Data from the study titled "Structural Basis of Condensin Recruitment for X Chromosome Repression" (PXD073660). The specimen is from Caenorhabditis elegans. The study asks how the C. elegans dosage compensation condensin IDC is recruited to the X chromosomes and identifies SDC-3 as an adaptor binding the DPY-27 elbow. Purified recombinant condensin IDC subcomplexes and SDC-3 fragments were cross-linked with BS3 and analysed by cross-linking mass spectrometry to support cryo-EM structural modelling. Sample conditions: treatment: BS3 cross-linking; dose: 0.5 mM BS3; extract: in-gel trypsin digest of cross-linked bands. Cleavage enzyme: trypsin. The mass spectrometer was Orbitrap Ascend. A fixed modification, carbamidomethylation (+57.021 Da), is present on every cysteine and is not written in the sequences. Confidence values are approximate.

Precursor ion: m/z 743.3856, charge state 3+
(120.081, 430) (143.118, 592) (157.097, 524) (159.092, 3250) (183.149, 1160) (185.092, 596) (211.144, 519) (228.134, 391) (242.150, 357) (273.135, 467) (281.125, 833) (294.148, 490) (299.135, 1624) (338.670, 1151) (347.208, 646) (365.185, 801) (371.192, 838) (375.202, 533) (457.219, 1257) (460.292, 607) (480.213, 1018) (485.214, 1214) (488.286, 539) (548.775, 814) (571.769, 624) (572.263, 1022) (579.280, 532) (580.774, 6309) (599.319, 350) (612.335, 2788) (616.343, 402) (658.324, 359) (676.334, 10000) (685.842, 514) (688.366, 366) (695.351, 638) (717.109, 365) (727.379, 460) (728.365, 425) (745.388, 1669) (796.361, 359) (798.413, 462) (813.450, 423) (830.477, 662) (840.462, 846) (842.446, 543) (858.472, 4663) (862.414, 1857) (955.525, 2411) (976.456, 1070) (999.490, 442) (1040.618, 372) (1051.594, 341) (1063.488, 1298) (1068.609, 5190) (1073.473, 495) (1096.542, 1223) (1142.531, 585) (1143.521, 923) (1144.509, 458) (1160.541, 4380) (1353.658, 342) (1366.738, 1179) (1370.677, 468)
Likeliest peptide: GLGFLQEIPIPSNWPVDAM[Oxidation]K
Chance of being right: 99%
Modified residues: oxidation on M19 | Elemental formula: C103H158N24O29S | Calculated monoisotopic mass: 2227.1347 Da | Precursor mass error: +0.1 ppm | Backbone bonds with an ion: 16 of 19 | Residues the ladder does not order: G1-G3, M19-K20
Fragment annotation:
(120.081, 430) [F immonium] (143.118, 592) [a2] (157.097, 524) [internal PS-CO] (159.092, 3250) [W immonium] (183.149, 1160) [internal IP-CO] (185.092, 596) [internal PS] (211.144, 519) [internal IP] (228.134, 391) [b3] (242.150, 357) [internal LQ] (273.135, 467) [?] (281.125, 833) [internal PSN-H2O] (294.148, 490) [y2] (299.135, 1624) [internal PSN] (338.670, 1151) [y6^2+] (347.208, 646) [a4] (365.185, 801) [y3] (371.192, 838) [internal LQE] (375.202, 533) [b4] (457.219, 1257) [?] (460.292, 607) [a5] (480.213, 1018) [y4] (485.214, 1214) [internal PSNW] (488.286, 539) [b5] (548.775, 814) [y10-CH4SO^2+] (571.769, 624) [y10-H2O^2+] (572.263, 1022) [y10-NH3^2+] (579.280, 532) [y5] (580.774, 6309) [y10^2+] (599.319, 350) [b6-NH3] (612.335, 2788) [y6-CH4SO] (616.343, 402) [b6] (658.324, 359) [y6-H2O] (676.334, 10000) [y6] (685.842, 514) [y12^2+] (688.366, 366) [?] (695.351, 638) [internal PIPSNW] (717.109, 365) [?] (727.379, 460) [b7-H2O] (728.365, 425) [b7-NH3] (745.388, 1669) [b7] (796.361, 359) [?] (798.413, 462) [y7-CH4SO] (813.450, 423) [?] (830.477, 662) [a8] (840.462, 846) [b8-H2O] (842.446, 543) [?] (858.472, 4663) [b8] (862.414, 1857) [y7] (955.525, 2411) [b9] (976.456, 1070) [y8] (999.490, 442) [y9-CH4SO] (1040.618, 372) [a10] (1051.594, 341) [?] (1063.488, 1298) [y9] (1068.609, 5190) [b10] (1073.473, 495) [?] (1096.542, 1223) [y10-CH4SO] (1142.531, 585) [y10-H2O] (1143.521, 923) [y10-NH3] (1144.509, 458) [?] (1160.541, 4380) [y10] (1353.658, 342) [y12-NH3] (1366.738, 1179) [b13] (1370.677, 468) [y12]